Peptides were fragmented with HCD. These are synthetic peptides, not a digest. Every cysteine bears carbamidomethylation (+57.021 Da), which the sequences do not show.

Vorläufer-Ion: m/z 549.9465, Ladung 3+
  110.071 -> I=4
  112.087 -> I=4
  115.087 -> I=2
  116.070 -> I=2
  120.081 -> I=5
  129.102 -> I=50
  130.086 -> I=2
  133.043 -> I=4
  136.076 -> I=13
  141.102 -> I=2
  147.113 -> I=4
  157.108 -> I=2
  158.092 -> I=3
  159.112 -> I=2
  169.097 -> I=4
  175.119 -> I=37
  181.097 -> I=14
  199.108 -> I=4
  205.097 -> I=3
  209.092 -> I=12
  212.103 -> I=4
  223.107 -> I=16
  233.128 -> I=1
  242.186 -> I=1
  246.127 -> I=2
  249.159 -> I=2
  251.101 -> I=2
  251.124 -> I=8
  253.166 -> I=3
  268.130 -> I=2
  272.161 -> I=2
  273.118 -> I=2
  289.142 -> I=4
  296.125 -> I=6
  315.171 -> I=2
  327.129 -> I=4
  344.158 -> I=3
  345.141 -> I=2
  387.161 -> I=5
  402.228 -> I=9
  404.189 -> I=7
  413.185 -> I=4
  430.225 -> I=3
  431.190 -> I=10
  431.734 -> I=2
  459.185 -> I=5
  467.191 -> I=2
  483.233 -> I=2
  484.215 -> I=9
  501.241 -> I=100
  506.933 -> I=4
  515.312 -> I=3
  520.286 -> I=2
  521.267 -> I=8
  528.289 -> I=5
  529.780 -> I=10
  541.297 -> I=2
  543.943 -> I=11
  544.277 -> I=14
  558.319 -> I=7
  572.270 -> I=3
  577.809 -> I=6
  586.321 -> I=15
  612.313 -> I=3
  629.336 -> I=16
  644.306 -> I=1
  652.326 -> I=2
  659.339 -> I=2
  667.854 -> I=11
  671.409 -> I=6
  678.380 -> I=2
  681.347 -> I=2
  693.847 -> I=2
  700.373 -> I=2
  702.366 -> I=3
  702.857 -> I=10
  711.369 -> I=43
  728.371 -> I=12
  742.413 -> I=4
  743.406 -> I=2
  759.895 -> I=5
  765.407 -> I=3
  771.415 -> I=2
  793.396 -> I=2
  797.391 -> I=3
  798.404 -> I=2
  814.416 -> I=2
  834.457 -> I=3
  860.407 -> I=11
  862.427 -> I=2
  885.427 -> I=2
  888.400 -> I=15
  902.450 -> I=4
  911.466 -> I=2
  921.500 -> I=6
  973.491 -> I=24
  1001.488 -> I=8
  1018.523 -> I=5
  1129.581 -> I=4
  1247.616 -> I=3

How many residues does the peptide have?
It has 13 residues.

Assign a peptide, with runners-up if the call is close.
EPSYIRCIKPNDR, probability 0.99

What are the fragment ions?
y4 = 501.241; y11++ = 711.369; y1 = 175.119; int. SY-CO = 223.107; y5 = 629.336; b7-H2O = 888.400; y9++ = 586.321; precursor-NH3+++ = 544.277; immonium Y = 136.076; b6-H2O = 728.371; b2-H2O = 209.092; y10++ = 667.854; precursor-H2O+++ = 543.943; y11-NH3++ = 702.857; y8++ = 529.780; y4-NH3 = 484.215; b8-H2O = 1001.488; y4++ = 251.124; y8-NH3++ = 521.267; y3 = 404.189; int. RCIK = 558.319; b3-H2O = 296.125; y9-NH3++ = 577.809; b4-H2O = 459.185; y12++ = 759.895; y3-NH3 = 387.161; immonium C(cam) = 133.043; int. PN = 212.103; int. PND = 327.129; y12+++ = 506.933; y6 = 742.413; y7 = 902.450; b9-H2O = 1129.581; a2 = 199.108; immonium R-NH3 = 112.087; y5-NH3 = 612.313; y11-H2O++ = 702.366; b5-H2O = 572.270; y1-NH3 = 158.092; int. IRC = 430.225; y5++ = 315.171; y10-NH3++ = 659.339; int. SY = 251.101; int. SYIR = 520.286; y7-NH3 = 885.427; y4-H2O = 483.233; y1-H2O = 157.108; y2-NH3 = 273.118; int. IK = 242.186